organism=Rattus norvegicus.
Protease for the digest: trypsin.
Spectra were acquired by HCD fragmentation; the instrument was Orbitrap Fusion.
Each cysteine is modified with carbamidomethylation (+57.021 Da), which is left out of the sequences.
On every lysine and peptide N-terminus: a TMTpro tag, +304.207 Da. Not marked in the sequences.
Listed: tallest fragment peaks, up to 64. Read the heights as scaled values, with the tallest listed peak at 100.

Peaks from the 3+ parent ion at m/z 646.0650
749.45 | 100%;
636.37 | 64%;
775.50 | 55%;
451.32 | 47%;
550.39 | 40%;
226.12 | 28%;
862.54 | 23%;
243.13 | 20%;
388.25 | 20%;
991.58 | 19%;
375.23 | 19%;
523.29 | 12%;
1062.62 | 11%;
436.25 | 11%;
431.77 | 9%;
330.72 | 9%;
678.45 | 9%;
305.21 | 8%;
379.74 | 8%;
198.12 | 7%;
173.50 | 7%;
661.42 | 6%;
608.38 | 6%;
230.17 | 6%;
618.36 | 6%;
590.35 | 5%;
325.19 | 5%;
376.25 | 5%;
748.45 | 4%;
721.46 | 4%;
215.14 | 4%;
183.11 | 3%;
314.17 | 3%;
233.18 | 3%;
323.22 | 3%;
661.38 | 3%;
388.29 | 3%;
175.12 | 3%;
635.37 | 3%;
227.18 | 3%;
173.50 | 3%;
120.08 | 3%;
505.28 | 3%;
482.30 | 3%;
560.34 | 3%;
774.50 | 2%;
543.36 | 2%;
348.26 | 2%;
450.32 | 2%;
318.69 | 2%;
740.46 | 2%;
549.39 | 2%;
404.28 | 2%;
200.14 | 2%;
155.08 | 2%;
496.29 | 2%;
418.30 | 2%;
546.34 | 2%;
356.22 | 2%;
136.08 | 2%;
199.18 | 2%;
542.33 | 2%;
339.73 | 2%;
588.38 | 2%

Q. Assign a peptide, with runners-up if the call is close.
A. MSLILEAVPQVK (confidence 99%)

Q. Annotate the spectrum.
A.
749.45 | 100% b4;
636.37 | 64% b3;
775.50 | 55% y4;
451.32 | 47% y1;
550.39 | 40% y2;
226.12 | 28% int. PQ;
862.54 | 23% b5;
243.13 | 20% int. LE;
388.25 | 20% y4^2;
991.58 | 19% b6;
375.23 | 19% unknown;
523.29 | 12% b2;
1062.62 | 11% b7;
436.25 | 11% b1;
431.77 | 9% unknown;
330.72 | 9% unknown;
678.45 | 9% y3;
305.21 | 8% whole tag;
379.74 | 8% y4-17^2;
198.12 | 7% int. PQ-28;
173.50 | 7% unknown;
661.42 | 6% y3-17;
608.38 | 6% a3;
230.17 | 6% unknown;
618.36 | 6% b3-18;
590.35 | 5% unknown;
325.19 | 5% int. VPQ;
376.25 | 5% unknown;
748.45 | 4% unknown;
721.46 | 4% a4;
215.14 | 4% int. LE-28;
183.11 | 3% unknown;
314.17 | 3% int. LEA;
233.18 | 3% unknown;
323.22 | 3% unknown;
661.38 | 3% unknown;
388.29 | 3% unknown;
175.12 | 3% unknown;
635.37 | 3% unknown;
227.18 | 3% int. LI;
173.50 | 3% unknown;
120.08 | 3% unknown;
505.28 | 3% b2-18;
482.30 | 3% unknown;
560.34 | 3% unknown;
774.50 | 2% unknown;
543.36 | 2% unknown;
348.26 | 2% unknown;
450.32 | 2% unknown;
318.69 | 2% unknown;
740.46 | 2% unknown;
549.39 | 2% unknown;
404.28 | 2% unknown;
200.14 | 2% unknown;
155.08 | 2% unknown;
496.29 | 2% unknown;
418.30 | 2% unknown;
546.34 | 2% unknown;
356.22 | 2% int. ILE;
136.08 | 2% unknown;
199.18 | 2% int. LI-28;
542.33 | 2% unknown;
339.73 | 2% y3^2;
588.38 | 2% unknown

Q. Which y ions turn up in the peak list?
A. y1, y2, y3 and y4.

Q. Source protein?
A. GMP reductase 1 (Gmpr, Q9Z244), residues 113 to 124.